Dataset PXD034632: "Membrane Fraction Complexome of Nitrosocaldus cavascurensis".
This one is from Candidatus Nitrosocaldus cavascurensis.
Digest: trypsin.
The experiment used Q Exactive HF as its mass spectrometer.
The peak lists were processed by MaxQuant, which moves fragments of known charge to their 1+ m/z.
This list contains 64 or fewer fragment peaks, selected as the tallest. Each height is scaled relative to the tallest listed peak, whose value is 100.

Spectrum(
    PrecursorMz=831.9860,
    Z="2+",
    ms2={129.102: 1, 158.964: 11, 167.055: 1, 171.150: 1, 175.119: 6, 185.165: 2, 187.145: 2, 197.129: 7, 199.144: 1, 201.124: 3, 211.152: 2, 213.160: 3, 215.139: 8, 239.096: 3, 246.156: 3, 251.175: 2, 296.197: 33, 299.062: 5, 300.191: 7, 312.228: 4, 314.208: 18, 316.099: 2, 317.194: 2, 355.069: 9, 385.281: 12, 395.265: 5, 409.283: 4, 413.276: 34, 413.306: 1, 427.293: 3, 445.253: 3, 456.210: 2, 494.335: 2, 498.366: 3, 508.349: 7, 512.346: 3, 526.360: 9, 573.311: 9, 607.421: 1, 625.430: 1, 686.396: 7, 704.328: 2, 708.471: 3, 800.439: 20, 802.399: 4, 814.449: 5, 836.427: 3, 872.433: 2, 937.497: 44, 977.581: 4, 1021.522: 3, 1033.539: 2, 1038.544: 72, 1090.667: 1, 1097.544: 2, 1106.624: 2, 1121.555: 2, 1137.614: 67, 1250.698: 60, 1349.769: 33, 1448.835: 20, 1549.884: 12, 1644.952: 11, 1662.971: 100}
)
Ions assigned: 171.150 [int(VV-CO)], 175.119 [y1], 185.165 [int(VI-CO)], 187.145 [a2], 197.129 [b2-H2O], 199.144 [int(VV)], 201.124 [int(TV)], 213.160 [int(VI)], 215.139 [b2], 246.156 [y2], 296.197 [b3-H2O], 300.191 [int(TVV)], 312.228 [int(VVI)], 314.208 [b3], 317.194 [y3], 385.281 [a4], 395.265 [b4-H2O], 413.276 [b4], 445.253 [y4], 498.366 [a5], 508.349 [b5-H2O], 526.360 [b5], 573.311 [y5], 607.421 [b6-H2O], 625.430 [b6], 686.396 [y6], 708.471 [b7-H2O], 800.439 [y7], 937.497 [y8], 977.581 [b9], 1021.522 [y9-NH3], 1038.544 [y9], 1090.667 [b10], 1137.614 [y10], 1250.698 [y11], 1349.769 [y12], 1448.835 [y13], 1549.884 [y14], 1662.971 [prec]
Ranked matches:
1) ITVVIVTHNIQQAAR, very high, 99%
Calculated mass: 1661.9577 Da | Share of listed intensity explained: 88% | Backbone bonds with an ion: 14 of 14 | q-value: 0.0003 | Protein's organism: Candidatus Nitrosocaldus | Measured neutral mass: 1661.957 Da